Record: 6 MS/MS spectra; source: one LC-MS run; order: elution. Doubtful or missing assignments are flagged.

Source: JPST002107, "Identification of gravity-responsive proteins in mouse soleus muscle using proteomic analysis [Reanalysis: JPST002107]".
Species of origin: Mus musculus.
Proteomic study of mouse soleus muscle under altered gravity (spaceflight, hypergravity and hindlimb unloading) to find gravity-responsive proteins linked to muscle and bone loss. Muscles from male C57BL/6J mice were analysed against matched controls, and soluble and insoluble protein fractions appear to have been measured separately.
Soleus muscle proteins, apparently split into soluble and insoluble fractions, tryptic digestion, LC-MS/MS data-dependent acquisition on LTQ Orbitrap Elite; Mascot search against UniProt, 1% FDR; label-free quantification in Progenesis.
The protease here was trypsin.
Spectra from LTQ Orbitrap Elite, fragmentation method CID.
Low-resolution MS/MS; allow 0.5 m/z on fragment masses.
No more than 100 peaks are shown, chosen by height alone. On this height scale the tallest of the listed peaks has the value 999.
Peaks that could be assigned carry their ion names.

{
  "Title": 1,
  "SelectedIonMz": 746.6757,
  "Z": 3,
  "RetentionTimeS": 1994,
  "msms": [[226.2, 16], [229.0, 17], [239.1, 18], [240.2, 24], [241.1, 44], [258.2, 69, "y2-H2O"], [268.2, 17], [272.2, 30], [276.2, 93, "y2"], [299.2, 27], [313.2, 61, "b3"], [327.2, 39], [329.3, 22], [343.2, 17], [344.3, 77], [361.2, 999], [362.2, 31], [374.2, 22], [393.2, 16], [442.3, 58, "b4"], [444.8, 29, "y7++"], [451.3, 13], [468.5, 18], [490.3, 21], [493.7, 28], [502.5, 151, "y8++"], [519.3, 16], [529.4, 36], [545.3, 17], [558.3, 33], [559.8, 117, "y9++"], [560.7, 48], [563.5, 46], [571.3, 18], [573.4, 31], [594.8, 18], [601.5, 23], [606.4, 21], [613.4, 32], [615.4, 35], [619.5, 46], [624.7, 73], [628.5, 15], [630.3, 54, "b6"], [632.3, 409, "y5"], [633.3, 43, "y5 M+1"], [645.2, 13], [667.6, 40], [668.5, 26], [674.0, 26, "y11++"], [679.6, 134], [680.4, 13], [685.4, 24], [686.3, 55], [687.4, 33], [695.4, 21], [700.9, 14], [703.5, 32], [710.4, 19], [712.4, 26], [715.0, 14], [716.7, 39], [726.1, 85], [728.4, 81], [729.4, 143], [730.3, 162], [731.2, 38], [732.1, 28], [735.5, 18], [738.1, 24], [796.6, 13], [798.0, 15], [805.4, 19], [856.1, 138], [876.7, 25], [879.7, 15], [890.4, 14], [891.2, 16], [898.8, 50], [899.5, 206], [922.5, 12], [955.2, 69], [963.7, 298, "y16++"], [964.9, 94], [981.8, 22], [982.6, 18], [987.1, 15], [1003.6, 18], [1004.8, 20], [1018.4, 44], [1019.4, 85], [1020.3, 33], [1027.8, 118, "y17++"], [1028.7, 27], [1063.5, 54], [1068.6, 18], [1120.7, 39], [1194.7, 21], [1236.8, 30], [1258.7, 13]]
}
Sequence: LAQESTM(+15.99)DVEN(+0.98)DKQQLDEK
Estimated probability: 0.75
Close rivals: LAQESTM(+15.99)DVENDKQQ(+0.98)LDEK (confidence 0.20)
Same sequence; the site is what is uncertain.

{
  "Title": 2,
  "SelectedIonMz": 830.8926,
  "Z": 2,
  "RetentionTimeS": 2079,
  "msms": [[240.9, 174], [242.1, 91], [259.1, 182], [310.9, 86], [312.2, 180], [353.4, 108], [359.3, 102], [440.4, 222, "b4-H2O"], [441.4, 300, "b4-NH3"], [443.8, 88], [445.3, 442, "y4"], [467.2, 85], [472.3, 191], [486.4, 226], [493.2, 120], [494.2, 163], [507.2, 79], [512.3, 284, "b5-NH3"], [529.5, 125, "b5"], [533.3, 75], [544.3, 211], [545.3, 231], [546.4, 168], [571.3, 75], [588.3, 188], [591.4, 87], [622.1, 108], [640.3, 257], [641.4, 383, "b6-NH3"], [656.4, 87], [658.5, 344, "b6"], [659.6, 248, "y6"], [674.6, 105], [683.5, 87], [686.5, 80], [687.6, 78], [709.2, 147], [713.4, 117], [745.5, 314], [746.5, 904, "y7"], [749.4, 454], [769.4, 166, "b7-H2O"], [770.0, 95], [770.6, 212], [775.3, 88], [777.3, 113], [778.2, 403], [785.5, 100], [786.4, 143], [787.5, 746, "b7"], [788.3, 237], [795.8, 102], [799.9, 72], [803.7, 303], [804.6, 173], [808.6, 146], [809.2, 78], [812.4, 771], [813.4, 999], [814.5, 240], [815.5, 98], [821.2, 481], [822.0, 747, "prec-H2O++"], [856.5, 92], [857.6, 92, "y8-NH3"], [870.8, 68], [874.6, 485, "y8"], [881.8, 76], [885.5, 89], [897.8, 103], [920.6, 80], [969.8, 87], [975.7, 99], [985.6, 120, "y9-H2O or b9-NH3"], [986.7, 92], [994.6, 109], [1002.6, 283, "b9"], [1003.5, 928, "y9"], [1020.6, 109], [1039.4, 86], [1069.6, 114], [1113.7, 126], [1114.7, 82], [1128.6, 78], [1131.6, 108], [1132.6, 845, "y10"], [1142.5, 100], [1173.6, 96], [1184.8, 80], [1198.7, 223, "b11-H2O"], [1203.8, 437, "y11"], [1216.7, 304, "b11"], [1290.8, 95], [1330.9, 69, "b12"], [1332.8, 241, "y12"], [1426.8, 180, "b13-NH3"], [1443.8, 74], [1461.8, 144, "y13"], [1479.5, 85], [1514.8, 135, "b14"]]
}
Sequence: QAEEAEEQSN(+0.98)VNLAK
Estimated probability: 0.95

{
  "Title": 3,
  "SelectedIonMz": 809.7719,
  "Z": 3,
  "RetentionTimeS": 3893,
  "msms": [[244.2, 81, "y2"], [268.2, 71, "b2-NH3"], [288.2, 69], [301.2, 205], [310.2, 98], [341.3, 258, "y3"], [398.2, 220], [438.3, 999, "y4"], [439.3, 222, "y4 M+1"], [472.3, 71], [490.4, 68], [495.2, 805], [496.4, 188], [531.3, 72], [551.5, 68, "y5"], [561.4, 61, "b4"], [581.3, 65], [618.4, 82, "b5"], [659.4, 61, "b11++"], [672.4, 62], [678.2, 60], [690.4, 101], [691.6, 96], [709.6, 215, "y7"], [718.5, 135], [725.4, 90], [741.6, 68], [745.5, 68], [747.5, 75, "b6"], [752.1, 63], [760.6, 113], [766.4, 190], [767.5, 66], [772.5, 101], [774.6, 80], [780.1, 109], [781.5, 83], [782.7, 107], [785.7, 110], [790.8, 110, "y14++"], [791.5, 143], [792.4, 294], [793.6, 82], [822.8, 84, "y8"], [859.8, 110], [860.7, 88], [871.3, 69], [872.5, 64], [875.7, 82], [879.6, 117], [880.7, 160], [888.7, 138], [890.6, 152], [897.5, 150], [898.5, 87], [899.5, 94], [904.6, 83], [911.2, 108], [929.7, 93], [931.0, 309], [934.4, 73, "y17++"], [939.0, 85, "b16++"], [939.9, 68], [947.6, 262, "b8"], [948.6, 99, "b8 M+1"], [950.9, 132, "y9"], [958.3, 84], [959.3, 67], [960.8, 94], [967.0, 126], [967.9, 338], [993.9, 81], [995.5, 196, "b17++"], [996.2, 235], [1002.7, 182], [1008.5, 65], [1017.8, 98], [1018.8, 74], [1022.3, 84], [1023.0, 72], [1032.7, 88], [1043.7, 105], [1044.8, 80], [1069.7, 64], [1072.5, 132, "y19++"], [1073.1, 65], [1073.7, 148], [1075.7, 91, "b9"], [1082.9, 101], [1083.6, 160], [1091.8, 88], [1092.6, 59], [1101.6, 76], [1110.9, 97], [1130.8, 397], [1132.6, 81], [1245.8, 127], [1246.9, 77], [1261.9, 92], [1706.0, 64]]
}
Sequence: K(+57.02)VFEGETVKLEC(+57.02)QISAIPPPK
Estimated probability: 0.25
Close rivals: (+57.02)-KVFEGETVKLEC(+57.02)QISAIPPPK (confidence 0.20); KVFEGETVK(+57.02)LEC(+57.02)QISAIPPPK (confidence 0.20)
Same sequence; the site is what is uncertain.

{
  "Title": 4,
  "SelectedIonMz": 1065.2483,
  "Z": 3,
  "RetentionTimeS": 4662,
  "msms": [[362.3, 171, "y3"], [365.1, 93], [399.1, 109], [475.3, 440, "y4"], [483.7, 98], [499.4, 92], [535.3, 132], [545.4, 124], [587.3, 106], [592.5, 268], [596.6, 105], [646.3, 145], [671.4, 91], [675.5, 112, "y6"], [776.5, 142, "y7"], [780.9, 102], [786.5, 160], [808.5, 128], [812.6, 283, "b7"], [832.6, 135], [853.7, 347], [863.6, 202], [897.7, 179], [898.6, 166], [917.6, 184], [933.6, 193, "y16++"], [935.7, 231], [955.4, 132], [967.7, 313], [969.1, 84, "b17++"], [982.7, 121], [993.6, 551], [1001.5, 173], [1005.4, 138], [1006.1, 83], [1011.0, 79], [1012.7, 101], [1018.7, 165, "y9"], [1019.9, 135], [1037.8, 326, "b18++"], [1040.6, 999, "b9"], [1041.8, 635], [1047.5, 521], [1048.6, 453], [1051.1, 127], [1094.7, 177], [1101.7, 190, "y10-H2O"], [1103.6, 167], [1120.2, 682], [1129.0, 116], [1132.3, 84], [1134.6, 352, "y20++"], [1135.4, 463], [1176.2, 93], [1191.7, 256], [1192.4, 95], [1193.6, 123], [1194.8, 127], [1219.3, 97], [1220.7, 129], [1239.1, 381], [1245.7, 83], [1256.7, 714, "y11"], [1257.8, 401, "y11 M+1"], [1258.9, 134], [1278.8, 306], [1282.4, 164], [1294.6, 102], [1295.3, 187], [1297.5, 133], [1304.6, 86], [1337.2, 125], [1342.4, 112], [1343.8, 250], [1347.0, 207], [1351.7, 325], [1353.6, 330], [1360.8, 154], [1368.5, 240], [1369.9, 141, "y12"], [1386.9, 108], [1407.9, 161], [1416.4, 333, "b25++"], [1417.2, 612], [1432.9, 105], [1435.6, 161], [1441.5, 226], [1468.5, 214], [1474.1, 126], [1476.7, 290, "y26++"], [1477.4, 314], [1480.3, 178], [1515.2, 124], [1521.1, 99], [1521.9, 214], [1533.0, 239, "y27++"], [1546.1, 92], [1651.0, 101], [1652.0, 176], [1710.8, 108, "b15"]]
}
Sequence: KIAEQELLDASERVQLLHTQNTSLINTK with an M+1 precursor
Estimated probability: 0.85

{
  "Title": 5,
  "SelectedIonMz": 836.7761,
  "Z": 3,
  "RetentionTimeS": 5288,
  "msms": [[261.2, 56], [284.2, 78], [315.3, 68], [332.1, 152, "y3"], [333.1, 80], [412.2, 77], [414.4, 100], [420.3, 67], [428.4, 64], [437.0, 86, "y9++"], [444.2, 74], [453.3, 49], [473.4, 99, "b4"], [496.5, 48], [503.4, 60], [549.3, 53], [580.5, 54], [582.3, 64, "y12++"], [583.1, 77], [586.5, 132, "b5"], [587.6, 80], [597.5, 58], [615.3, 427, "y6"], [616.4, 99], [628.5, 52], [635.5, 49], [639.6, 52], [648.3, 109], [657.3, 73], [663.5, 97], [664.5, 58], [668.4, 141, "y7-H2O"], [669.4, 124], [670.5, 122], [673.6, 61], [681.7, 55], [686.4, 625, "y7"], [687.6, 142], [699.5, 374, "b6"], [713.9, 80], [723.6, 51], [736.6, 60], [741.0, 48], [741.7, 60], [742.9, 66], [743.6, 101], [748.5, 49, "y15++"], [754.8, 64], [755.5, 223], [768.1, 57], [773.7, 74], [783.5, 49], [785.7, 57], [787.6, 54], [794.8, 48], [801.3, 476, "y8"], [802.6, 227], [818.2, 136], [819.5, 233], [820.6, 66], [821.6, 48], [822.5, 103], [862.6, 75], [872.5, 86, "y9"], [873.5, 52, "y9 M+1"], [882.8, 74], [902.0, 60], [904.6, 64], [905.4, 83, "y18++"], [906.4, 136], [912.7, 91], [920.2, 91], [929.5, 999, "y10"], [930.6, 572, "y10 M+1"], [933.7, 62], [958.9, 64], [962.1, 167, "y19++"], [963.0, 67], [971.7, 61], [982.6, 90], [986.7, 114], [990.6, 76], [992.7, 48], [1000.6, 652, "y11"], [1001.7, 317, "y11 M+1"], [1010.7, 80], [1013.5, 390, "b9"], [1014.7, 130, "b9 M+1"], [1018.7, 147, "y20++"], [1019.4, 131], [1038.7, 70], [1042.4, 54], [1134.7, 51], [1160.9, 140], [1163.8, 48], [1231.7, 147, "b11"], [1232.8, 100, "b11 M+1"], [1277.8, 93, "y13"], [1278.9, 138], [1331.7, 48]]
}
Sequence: (+57.02)-SSLKLLSNLFANYAGADAPADKGK
Estimated probability: 0.60
Close rivals: SSLK(+57.02)LLSNLFANYAGADAPADKGK (confidence 0.10)
Same sequence; the site is what is uncertain.

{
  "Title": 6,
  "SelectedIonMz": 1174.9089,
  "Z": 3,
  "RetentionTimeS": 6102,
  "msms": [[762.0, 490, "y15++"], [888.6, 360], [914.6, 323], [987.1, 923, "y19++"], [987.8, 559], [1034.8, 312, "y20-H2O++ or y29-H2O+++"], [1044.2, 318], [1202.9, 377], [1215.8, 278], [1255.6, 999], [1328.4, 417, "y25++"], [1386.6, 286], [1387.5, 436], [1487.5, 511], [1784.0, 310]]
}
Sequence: ALSMFSDDFGSFMLPHSEPLAFPARPGGQGNIK with an M+1 precursor
Estimated probability: 0.45
Close rivals: ALSMFSDDFGSFMLPHSEPLAFPARPGGQGN(+0.98)IK (confidence 0.10)